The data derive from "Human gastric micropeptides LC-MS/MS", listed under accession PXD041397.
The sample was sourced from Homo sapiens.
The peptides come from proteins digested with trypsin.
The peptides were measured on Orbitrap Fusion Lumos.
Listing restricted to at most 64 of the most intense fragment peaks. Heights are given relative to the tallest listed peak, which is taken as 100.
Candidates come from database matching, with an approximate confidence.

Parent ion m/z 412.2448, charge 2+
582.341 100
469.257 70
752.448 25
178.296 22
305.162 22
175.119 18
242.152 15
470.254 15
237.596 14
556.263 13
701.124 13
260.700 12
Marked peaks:
ion	m/z
y(4)	582.34
y(3)	469.26
y(6)	752.45
y(2)-NH3	305.16
y(1)	175.12
b(3)	242.15
ID: AGILFFR, very strong
Elemental formula: C41H62N10O8 | Calculated mass: 822.4752 Da | Intensity explained: 74% | Protein match: EF-hand calcium-binding domain-containing protein 5 (EFCAB5, A4FU69) | Organism: Homo sapiens